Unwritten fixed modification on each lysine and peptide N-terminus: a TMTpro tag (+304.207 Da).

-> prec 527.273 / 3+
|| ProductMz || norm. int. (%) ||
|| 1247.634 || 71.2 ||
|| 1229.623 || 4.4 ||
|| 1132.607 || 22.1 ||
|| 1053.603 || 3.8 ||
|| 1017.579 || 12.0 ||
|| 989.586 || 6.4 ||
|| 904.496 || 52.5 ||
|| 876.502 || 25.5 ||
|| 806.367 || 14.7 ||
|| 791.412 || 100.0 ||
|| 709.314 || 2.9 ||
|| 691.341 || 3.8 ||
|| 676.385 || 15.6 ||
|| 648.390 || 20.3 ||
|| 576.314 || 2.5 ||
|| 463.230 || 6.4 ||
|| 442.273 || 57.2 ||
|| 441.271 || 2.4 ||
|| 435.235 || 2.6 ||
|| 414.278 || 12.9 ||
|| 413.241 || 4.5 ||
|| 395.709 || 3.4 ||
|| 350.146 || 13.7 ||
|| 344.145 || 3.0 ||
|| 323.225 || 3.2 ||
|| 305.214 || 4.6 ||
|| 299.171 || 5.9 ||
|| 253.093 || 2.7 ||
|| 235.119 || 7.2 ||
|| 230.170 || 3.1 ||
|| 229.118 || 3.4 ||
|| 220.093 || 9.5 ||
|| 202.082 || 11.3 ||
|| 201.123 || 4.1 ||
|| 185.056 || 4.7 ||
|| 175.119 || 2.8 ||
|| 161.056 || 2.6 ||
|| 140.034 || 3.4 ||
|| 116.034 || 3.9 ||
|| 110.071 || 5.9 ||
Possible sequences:
1. HPHDIIDDINS [99%]
Modifications: only the fixed ones; Formula: C62[13C]7H107N17[15N]2O23; Calculated monoisotopic mass: 1578.7963 Da; From protein: Large ribosomal subunit protein uL11 (Rpl12, P35979); Taxon: Mus musculus; Measured neutral mass: 1578.797 Da; Specificity: one end was not made by the enzyme; Order not fixed by the main ion series: P2-H3, N10-S11
Fragment assignments: 791.412: b4, 1247.634: b8, 442.273: b1, 904.496: b5, 876.502: a5, 1132.607: b7, 648.390: a3, 676.385: b3, 350.146: internal PHD, 414.278: a1, 1017.579: b6, 202.082: y2-H2O, 220.093: y2, 235.119: internal PH, 463.230: internal PHDI, 989.586: a6, 110.071: imm(H), 305.214: whole tag, 1229.623: b8-H2O, 201.123: internal DI-CO, 691.341: internal PHDIID, 229.118: internal DI, 344.145: internal IDD, 253.093: internal HD, 576.314: internal PHDII

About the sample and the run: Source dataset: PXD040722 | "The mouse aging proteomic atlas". The sample under study is from Mus musculus. Sample conditions: strain: C57BL/6J; genotype: wild type; mixed in run: ages 6, 15, 24 and 30 months. The protease used was trypsin. The instrument used was Orbitrap Fusion Lumos.